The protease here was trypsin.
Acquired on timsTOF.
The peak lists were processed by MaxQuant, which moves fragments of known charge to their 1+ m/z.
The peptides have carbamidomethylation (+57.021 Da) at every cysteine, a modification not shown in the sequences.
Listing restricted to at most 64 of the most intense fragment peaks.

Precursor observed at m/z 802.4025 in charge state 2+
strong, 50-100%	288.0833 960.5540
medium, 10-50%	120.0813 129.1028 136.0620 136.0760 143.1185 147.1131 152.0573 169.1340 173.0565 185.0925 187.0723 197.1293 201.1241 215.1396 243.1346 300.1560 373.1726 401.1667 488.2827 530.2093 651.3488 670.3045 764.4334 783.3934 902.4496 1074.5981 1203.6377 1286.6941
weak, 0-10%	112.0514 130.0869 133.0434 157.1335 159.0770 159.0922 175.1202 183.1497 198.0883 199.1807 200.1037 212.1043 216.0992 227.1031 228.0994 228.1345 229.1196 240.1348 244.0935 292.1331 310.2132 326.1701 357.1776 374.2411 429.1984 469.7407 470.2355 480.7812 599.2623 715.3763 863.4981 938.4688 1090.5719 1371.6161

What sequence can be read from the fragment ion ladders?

Precursor m/z 802.4025 at 2+ works out to 1602.790 Da neutral mass.

With water plus a proton (19.018) as the starting point, the y ladder from the C-terminus reads:
y1 147.1131: +128.0953 = K
y? 374.2411: +227.1280 = a gap that may be A + R, or L/I + N, or Q + V (this step gives no order)
y? 488.2827: +114.0416 = N
y? 651.3488: +163.0661 = Y
y? 764.4334: +113.0846 = L/I
y? 863.4981: +99.0647 = V
y? 960.5540: +97.0559 = P
y? 1074.5981: +114.0441 = N
y? 1203.6377: +129.0396 = E
Delta (MH+ - last y): 400.16 = a stretch that the mass alone does not identify

b ladder, starting at 1.007 for a proton, read from the N-terminus:
b2 173.0565: +172.0492 = a gap that may be D + G (this step gives no order)
b3 288.0833: +115.0268 = D
b4 401.1667: +113.0834 = L/I
b5 530.2093: +129.0426 = E

That gives (172.0492 Da)DLENPVLYN(227.1280 Da)K; these steps do not settle the rest. Mass does not tell L from I, so L stands for either.

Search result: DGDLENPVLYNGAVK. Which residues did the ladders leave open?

172.0492 = DG (calculated 172.048)
227.1280 = GAV (calculated 227.127)
The peptide's calculated mass is 1602.789 Da.

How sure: 99%
Peaks accounted for:
960.5540	y9
288.0833	b3
1074.5981	y10
764.4334	y7
651.3488	y6
136.0760	imm Y
129.1028	y1-H2O
243.1346	int. LE
488.2827	y5
1203.6377	y11
147.1131	y1
201.1241	int. DL-CO
169.1340	int. PV-CO
401.1667	b4
215.1396	int. LE-CO
197.1293	int. PV
373.1726	a4
173.0565	b2
530.2093	b5
130.0869	y1-NH3
216.0992	int. EN-CO
228.1345	int. GAV
374.2411	y4
480.7812	y9(2+)
229.1196	int. DL
244.0935	int. EN
310.2132	int. PVL
863.4981	y8
212.1043	int. NP
357.1776	int. LEN